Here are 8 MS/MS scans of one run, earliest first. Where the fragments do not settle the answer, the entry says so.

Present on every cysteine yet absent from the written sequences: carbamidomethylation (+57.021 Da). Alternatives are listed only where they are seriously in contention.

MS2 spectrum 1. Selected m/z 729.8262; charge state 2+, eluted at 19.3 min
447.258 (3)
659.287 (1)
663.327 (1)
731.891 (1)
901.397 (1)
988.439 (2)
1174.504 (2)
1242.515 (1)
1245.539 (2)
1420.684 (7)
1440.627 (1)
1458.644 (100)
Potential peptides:
1. AAAADASTVTDAASAK + a potassium ion in place of a proton (+37.956 Da) (site open)	tentative
Annotation:
447.258	y5+
901.397	y9+
988.439	y10+
1174.504	y12+
1245.539	y13+
1458.644	p+

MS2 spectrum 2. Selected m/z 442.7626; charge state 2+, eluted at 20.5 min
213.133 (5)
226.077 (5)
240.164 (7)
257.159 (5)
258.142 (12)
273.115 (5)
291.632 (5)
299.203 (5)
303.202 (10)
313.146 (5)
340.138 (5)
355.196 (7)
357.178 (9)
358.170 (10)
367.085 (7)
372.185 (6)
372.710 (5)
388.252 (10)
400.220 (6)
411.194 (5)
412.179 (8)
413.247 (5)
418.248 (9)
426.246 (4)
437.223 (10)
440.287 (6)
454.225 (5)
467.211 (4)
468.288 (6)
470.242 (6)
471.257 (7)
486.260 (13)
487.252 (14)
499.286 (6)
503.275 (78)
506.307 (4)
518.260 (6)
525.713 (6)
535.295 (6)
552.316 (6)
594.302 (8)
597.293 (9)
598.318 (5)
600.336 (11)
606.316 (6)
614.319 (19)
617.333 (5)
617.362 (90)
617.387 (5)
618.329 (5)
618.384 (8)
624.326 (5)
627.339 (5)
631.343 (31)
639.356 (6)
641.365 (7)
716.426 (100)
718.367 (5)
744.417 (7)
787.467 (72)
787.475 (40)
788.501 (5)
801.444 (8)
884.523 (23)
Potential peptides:
1. PAVLSNGVK	firm
Annotation:
303.202	y3+
358.170	internal SNGV
372.185	internal LSNG
400.220	y4-NH3+
440.287	a5+
468.288	b5+
486.260	y5-H2O+
487.252	y5-NH3+
600.336	y6-NH3+
617.362	y6+
639.356	b7+
716.426	y7+
787.467	y8+
884.523	p+

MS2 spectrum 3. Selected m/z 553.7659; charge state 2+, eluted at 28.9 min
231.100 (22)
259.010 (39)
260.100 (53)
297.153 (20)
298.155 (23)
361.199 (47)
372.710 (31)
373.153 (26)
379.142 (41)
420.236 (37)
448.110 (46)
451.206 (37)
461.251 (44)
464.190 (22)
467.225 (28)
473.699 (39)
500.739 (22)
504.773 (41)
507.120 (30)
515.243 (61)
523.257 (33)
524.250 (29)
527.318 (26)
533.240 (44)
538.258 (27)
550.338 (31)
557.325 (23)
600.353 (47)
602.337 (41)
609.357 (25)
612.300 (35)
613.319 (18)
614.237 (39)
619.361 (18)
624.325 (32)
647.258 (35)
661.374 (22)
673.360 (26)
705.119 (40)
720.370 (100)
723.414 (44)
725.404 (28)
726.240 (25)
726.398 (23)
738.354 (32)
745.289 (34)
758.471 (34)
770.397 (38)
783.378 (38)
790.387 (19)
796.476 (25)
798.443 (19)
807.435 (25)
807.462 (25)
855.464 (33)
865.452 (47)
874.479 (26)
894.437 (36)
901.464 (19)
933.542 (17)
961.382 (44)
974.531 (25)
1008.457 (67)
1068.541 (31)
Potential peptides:
1. VDGDPYVWR	tentative
Annotation:
361.199	y2+
647.258	b6+
720.370	y5+

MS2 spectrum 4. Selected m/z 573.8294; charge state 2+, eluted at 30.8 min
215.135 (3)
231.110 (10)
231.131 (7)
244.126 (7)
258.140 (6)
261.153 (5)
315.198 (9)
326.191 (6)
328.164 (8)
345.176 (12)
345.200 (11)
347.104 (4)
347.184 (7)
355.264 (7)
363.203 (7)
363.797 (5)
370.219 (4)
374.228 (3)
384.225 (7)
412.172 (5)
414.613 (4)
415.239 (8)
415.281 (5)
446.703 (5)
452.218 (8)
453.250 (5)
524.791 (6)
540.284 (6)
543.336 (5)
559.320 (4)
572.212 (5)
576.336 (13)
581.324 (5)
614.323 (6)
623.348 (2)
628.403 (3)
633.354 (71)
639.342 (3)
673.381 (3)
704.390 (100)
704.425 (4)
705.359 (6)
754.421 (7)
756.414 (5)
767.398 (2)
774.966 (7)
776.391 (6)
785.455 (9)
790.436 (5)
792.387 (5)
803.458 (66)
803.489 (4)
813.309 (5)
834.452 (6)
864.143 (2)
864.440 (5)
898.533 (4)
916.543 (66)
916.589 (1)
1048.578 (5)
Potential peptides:
1. VMIVAGTLTNK	firm
Annotation:
244.126	y2-NH3+
261.153	y2+
326.191	b3-H2O+
345.176	y3-NH3+
415.239	internal MIVA
576.336	y5+
633.354	y6+
704.390	y7+
785.455	b8+
803.458	y8+
898.533	y9-H2O+
916.543	y9+

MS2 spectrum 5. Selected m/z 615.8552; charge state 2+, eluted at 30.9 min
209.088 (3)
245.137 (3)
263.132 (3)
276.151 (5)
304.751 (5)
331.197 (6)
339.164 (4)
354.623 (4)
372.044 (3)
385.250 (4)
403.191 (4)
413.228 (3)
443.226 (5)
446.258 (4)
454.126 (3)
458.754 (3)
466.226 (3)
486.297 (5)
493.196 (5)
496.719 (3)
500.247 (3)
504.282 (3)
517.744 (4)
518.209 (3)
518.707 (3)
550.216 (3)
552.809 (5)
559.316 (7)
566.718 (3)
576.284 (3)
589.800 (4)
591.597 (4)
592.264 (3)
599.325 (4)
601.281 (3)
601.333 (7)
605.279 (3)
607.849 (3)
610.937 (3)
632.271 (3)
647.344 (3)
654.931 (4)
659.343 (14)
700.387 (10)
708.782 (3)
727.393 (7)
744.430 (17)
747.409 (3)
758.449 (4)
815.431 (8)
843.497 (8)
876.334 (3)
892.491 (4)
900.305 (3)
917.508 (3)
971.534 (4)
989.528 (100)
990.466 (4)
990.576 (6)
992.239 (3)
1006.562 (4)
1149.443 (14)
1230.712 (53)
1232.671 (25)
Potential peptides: not identified

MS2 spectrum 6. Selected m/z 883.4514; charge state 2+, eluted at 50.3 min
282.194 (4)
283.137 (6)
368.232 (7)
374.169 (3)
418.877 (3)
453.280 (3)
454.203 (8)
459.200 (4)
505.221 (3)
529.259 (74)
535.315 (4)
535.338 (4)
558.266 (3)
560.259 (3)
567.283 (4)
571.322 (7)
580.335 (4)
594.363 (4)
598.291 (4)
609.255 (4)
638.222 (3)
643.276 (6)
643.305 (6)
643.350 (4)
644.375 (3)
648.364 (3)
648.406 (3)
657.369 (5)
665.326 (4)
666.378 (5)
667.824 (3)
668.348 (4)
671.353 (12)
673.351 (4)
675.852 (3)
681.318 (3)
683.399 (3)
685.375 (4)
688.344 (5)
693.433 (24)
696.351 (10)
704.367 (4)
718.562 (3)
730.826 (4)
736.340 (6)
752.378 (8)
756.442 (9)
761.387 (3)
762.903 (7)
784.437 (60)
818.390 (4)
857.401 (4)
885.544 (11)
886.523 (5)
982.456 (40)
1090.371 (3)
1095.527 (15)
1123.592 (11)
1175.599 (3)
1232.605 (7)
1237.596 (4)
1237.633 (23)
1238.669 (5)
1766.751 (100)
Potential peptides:
1. VGGLACILPGNANPGAGLD	good
Annotation:
283.137	internal ANP
454.203	internal PGNAN
529.259	y6+
558.266	b6+
643.305	y7+
671.353	b7+
756.442	a8+
784.437	b8+
982.456	y11+
1095.527	y12+
1123.592	b12+
1237.633	b13+

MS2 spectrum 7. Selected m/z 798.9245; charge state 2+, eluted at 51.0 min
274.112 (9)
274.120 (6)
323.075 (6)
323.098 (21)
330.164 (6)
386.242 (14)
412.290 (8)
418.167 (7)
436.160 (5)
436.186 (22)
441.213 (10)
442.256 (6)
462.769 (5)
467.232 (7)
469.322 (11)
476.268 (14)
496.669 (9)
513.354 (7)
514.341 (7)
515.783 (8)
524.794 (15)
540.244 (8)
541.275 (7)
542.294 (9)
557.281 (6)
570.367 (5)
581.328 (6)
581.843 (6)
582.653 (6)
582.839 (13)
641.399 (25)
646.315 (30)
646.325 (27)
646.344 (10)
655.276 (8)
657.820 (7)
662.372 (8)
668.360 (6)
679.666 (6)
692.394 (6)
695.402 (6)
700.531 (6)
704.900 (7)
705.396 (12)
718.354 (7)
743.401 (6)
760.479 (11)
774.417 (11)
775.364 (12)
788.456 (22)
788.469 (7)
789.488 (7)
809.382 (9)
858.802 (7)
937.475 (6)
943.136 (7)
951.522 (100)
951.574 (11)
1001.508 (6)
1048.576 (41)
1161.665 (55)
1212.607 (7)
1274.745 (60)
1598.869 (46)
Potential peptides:
1. KAVLTGAFYPILCGS	firm
Annotation:
274.120	internal LC
323.098	y3+
412.290	b4+
418.167	y4-H2O+
436.186	y4+
476.268	b9++
515.783	b10-H2O++
524.794	b10++
570.367	b6+
581.328	b11++
641.399	b7+
646.325	y6+
788.469	b8+
809.382	y7+
951.522	b9+
1048.576	b10+
1161.665	b11+
1274.745	b12+

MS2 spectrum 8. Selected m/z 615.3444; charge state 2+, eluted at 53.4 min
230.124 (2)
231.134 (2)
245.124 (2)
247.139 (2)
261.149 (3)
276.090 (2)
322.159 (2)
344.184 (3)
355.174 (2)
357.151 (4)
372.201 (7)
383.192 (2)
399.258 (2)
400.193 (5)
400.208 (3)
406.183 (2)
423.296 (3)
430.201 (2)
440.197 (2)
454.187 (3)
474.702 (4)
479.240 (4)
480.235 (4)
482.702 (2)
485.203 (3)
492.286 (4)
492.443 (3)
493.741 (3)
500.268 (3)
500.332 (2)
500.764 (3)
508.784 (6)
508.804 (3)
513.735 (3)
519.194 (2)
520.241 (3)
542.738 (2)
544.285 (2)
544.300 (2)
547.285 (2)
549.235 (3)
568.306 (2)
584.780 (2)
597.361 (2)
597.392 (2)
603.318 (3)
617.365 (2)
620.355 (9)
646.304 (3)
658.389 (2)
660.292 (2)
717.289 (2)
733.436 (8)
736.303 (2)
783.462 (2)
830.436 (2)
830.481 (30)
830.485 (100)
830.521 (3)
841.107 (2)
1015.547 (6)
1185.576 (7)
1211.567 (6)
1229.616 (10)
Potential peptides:
1. AAAWPIQGLFR	firm
Annotation:
355.174	internal AWP
372.201	a4+
400.193	b4+
479.240	b5-H2O+
492.286	y4+
500.268	y8-NH3++
508.784	y8++
544.300	y9++
603.318	y5-NH3+
620.355	y5+
733.436	y6+
830.485	y7+

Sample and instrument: The sample comes from Caulobacter vibrioides NA1000. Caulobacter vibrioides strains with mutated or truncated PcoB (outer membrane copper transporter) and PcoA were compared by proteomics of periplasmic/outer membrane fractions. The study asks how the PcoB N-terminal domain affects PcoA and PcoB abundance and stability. The sample: strain: NA1000; medium: PYE. Peptides were generated by digestion with trypsin. Spectra from timsTOF Pro.